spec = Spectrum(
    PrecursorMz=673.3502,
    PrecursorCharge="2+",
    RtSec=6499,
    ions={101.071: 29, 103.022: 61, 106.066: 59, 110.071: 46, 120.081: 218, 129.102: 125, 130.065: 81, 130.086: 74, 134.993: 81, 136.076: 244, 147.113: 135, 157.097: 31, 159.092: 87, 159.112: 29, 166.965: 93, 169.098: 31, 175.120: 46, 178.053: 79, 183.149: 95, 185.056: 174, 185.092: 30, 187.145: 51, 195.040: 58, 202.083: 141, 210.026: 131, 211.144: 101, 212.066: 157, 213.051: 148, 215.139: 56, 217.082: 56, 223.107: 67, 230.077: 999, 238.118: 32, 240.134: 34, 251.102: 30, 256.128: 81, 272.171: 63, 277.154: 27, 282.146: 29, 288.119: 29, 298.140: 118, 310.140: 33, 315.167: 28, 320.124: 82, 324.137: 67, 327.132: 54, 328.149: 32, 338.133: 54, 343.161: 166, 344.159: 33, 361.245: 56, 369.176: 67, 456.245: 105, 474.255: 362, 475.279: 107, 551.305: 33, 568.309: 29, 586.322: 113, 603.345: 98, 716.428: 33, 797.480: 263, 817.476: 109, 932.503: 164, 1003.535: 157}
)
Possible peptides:
1) DNLADTIQNTLK (99%)
Modifications: none
Elemental formula: C56H96N16O22
Theoretical neutral mass: 1344.6885 Da
Organism: Ixodes scapularis
Precursor neutral mass: 1344.686 Da
Peak annotations:
147.113	y1
361.245	y3
603.345	y5
716.428	y6
817.476	y7
932.503	y8
1003.535	y9
230.077	b2
343.161	b3
129.102	y1-H2O
130.086	y1-NH3
586.322	y5-NH3
212.066	b2-H2O
213.051	b2-NH3
202.083	a2
315.167	a3
187.145	int TI-CO
215.139	int TI
217.082	int DT
288.119	int ADT
344.159	int QNT
101.071	Imm-Q

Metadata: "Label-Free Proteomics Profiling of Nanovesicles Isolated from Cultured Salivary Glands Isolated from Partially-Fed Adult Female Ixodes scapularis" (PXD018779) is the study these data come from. Taxonomy: Ixodes scapularis. Sample details: material: salivary gland extracellular vesicles; time: partially fed adult female, 24 hours ex vivo culture; medium: L15C300 vesicle-free medium; extract: sucrose gradient vesicle fraction. The digesting enzyme was trypsin. Acquisition instrument: Q Exactive HF.